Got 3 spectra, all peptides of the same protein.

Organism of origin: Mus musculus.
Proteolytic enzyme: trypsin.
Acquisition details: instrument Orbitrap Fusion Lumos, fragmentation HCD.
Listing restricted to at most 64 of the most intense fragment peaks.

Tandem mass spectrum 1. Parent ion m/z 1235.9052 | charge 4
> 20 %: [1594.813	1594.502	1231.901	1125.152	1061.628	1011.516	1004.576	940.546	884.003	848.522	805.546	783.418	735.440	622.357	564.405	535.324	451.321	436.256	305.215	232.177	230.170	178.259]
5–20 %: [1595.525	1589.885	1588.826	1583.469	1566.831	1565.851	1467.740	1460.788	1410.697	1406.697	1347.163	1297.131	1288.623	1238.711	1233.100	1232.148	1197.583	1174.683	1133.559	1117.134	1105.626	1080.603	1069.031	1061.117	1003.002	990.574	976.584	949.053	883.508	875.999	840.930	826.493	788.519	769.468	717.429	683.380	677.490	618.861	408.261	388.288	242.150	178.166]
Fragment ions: y1 +K[TMTpro] at 451.321; y2 +I at 564.405; y3 +L at 677.490; y4 +Q at 805.546; y6 +C[Carbamidomethyl]D at 1080.603; y7++ +R at 618.861; y8++ +E at 683.380; y10++ +AE at 783.418; y11++ +D at 840.930; y14++ +NLN at 1011.516; y15++ +D at 1069.031; y17++ +EQ at 1197.583; y18++ +A at 1233.100; y19++ +Q at 1297.131; y21++ +QV at 1410.697; b1 +[TMTpro]-M at 436.256; b2 +V at 535.324; b3 +S at 622.357; b4 +L at 735.440; b5 +L at 848.522; b6 +Q at 976.584; b7 +E at 1105.626; b8++ +K[TMTpro] at 769.468; b9++ +N at 826.493; b10++ +D at 884.003; b11++ +L at 940.546; b12++ +Q at 1004.576; b13++ +L at 1061.117; b14++ +Q at 1125.152; b15++ +V at 1174.683; b16++ +Q at 1238.711; y4-NH3 at 788.519; y14-NH3++ at 1003.002; y19-NH3++ at 1288.623; b4-H2O at 717.429; a1 at 408.261; int. LQ at 242.150; cleaved tag at 305.215; b13++ 13C at 1061.628
Likeliest peptide: [TMTpro]-MVSLLQEK[TMTpro]NDLQLQVQAEQDNLNDAEERC[Carbamidomethyl]DQLIK[TMTpro]
Assignment confidence: confident, 99%

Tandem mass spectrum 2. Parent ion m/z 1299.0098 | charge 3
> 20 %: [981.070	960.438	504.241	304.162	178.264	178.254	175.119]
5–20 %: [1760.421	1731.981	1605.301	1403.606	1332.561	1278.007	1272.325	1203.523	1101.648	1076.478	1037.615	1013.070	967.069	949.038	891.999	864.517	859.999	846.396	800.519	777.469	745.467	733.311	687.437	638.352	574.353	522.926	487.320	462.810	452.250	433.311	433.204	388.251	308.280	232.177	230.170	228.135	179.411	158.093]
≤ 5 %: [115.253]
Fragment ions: y1 +R at 175.119; y2 +E at 304.162; y3 +E at 433.204; y4 +A at 504.241; y6 +ND at 733.311; y7 +L at 846.396; y8 +N at 960.438; y10 +QD at 1203.523; y11 +E at 1332.561; y12 +A at 1403.606; b1 +[TMTpro]-M[Oxidation] at 452.250; b3 +VS at 638.352; b5 +LL at 864.517; b8++ +QEK[TMTpro] at 777.469; b10++ +ND at 891.999; y1-NH3 at 158.093; b2-CH4SO at 487.320; b3-CH4SO at 574.353; b4-CH4SO at 687.437; b5-CH4SO at 800.519
Likeliest peptide: [TMTpro]-M[Oxidation]VSLLQEK[TMTpro]NDLQLQVQAEQDNLNDAEER
Assignment confidence: confident, 99%

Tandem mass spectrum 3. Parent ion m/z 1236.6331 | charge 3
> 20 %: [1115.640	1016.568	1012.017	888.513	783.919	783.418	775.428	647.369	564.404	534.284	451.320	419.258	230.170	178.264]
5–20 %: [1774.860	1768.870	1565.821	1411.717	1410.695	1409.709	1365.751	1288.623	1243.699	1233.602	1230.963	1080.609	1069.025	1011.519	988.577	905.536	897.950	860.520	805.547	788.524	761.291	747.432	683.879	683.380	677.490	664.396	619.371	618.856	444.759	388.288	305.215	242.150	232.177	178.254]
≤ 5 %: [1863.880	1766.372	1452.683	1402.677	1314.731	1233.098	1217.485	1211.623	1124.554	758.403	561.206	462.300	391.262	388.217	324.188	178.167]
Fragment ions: y1 +K[TMTpro] at 451.320; y2 +I at 564.404; y3 +L at 677.490; y4 +Q at 805.547; y6 +C[Carbamidomethyl]D at 1080.609; y7++ +R at 618.856; y8 +E at 1365.751; y8++ at 683.380; y10 +AE at 1565.821; y10++ at 783.418; y12++ +ND at 897.950; y14++ +NL at 1011.519; y15++ +D at 1069.025; y18++ +AEQ at 1233.098; y21++ +QVQ at 1410.695; b1 +[TMTpro]-N at 419.258; b2 +D at 534.284; b3 +L at 647.369; b4 +Q at 775.428; b5 +L at 888.513; b6 +Q at 1016.568; b7 +V at 1115.640; b8 +Q at 1243.699; b9 +A at 1314.731; y4-NH3 at 788.524; y16-NH3++ at 1124.554; y19-NH3++ at 1288.623; b4-NH3 at 758.403; a1 at 391.262; a3 at 619.371; a4 at 747.432; a5 at 860.520; a6 at 988.577; p-NH3+++ at 1230.963; int. LQ at 242.150; int. ERC[Carbamidomethyl]D at 561.206; cleaved tag at 305.215; y10++ 13C at 783.919; y14++ 13C at 1012.017; y18++ 13C at 1233.602
Likeliest peptide: [TMTpro]-NDLQLQVQAEQDNLNDAEERC[Carbamidomethyl]DQLIK[TMTpro]
Assignment confidence: confident, 99%

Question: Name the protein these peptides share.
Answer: Myosin-6 (Myh6, Q02566).